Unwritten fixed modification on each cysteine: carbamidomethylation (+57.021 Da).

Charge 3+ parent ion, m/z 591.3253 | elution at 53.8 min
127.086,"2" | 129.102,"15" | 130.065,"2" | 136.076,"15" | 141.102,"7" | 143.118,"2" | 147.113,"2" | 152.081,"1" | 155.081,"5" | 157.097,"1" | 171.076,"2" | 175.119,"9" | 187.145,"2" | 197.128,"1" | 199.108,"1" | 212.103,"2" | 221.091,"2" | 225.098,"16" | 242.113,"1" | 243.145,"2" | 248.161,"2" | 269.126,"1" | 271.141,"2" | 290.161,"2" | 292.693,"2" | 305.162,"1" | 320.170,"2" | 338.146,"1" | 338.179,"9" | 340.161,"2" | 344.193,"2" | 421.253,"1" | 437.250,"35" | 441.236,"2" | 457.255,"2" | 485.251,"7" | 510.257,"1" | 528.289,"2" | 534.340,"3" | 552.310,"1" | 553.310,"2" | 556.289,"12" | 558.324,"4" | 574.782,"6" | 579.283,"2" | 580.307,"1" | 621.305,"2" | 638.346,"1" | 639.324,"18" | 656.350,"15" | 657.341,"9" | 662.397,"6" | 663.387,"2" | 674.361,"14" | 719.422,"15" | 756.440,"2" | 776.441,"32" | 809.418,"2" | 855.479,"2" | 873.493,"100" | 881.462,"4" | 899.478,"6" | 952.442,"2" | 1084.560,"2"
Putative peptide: HSLFATK[GG]PGGGALVFR
Reliability: 0.99
Lower-ranked matches: nothing close
PTMs: a diglycine remnant of ubiquitin on K7; Error: +0.6 ppm; Bond coverage: 12 of 15; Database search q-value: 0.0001; Protein: N-acetylgalactosamine kinase (Galk2, Q68FH4); Residues: 441-456; Order not fixed by the main ion series: H1-S2, G11-A12, V14-F15
Peak assignments: {"873.493": "y9", "437.250": "y9^2+", "776.441": "y8", "639.324": "b6-18", "225.098": "b2", "719.422": "y7", "556.289": "b5", "657.341": "b6", "175.119": "y1", "338.179": "b3", "485.251": "b4", "899.478": "b7", "662.397": "y6", "155.081": "int(PG)", "558.324": "y10^2+", "881.462": "b7-18", "534.340": "y4", "528.289": "a5", "212.103": "int(PGG)", "441.236": "b7-18^2+", "457.255": "a4", "320.170": "b3-18", "127.086": "int(PG-28)", "344.193": "int(TK[GG])", "340.161": "int(PGGGA)", "269.126": "int(PGGG)", "305.162": "y2-17", "421.253": "y3"}

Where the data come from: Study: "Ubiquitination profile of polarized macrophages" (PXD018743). Derived from Mus musculus. Conditions of this sample: material: macrophages; treatment: lipopolysaccharide; extract: K-ε-GG ubiquitin remnant peptide enrichment. Digestion protease: trypsin. These are HCD spectra acquired on Q Exactive.